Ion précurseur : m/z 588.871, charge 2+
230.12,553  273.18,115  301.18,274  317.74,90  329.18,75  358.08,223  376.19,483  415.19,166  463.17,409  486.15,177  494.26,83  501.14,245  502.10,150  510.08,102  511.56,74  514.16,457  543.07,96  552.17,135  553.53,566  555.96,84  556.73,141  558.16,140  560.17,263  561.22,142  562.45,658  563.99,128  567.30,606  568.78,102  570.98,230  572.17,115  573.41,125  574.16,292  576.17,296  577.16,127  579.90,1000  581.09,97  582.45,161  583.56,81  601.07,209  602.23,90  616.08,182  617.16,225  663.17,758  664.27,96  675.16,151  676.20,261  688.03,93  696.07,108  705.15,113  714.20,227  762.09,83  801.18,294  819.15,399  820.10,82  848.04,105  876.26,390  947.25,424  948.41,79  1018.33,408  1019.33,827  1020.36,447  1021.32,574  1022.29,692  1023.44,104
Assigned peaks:
mz,ion
376.19,y_1
463.17,y_2
576.17,y_3
663.17,y_4
819.15,y_6
876.26,y_7
301.18,b_1
415.19,b_3
514.16,b_4
601.07,b_5
714.20,b_6
801.18,b_7
558.16,y_3-H2O
358.08,b_2 or y_1-H2O
579.90,p-H2O^2
577.16,y_3 iso1
602.23,b_5 iso1
664.27,y_4 iso1
820.10,y_6 iso1
Best candidate: (tmt)-AGGVSLSK(tmt)
ID confidence: very strong
Molecular formula: C46[13C]8H95N11[15N]2O15
Share of listed intensity explained: 37%
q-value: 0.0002
Protein: Protein-tyrosine sulfotransferase 1 (Tpst1, O70281)
Residues the ladder does not order: none

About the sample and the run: Sample from Mus musculus. Digest: trypsin. Peptides were fragmented with CID. MS2 resolution: low (0.5 m/z tolerance).